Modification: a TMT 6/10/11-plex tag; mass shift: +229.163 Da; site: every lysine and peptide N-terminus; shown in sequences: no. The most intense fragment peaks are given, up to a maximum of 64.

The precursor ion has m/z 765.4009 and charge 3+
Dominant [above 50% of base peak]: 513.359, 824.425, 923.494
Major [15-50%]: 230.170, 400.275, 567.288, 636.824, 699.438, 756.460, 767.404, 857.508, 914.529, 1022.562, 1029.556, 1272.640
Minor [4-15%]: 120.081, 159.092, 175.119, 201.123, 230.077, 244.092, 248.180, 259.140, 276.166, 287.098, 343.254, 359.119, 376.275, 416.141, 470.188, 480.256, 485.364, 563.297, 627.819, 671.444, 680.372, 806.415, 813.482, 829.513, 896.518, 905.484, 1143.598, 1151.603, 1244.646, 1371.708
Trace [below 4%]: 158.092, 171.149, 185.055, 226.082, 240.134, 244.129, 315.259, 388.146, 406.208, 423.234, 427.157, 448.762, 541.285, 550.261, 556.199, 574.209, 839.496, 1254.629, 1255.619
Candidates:
1) LGLWGTGDNEVVGSLSGFTR: confident
Mods: only the fixed ones
Molecular formula: C99[13C]4H161N26[15N]O32
Calculated monoisotopic mass: 2293.1906 Da
Precursor error: -4.2 ppm
Share of listed intensity explained: 90%
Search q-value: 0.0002
Order not shown by the fragments: none
Interpreted peaks: y1 = 175.119; y2 = 276.166; y3 = 423.234; y4 = 480.256; y5 = 567.288; y6 = 680.372; y7 = 767.404; y8 = 824.425; y9 = 923.494; y10 = 1022.562; y11 = 1151.603; b1 = 343.254; b2 = 400.275; b3 = 513.359; b4 = 699.438; b5 = 756.460; b6 = 857.508; b7 = 914.529; b8 = 1029.556; b9 = 1143.598; b10 = 1272.640; b11 = 1371.708; y1-NH3 = 158.092; y2-NH3 = 259.140; y3-NH3 = 406.208; y5-NH3 = 550.261; y8-H2O = 806.415; y9-H2O = 905.484; b6-H2O = 839.496; b7-H2O = 896.518; b10-H2O = 1254.629; b10-NH3 = 1255.619; a1 = 315.259; a3 = 485.364; a4 = 671.444; a6 = 829.513; a10 = 1244.646; internal SL = 201.123; internal NE-H2O = 226.082; internal DN = 230.077; internal NE = 244.092; internal VGS = 244.129; internal GDN = 287.098; internal DNE = 359.119; internal TGDN = 388.146; internal GDNE = 416.141; imm F = 120.081; imm W = 159.092; cleaved tag = 230.170

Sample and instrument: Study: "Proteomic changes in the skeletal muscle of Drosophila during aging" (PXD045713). Sample from Drosophila melanogaster. Recorded for this sample: run type: fraction series; strain: w1118; material: thorax (skeletal muscle), male; mixed conditions: age 1 week and 8 weeks; fraction: 9. The proteins were cleaved with trypsin. How were the spectra acquired? On Orbitrap Fusion, using HCD.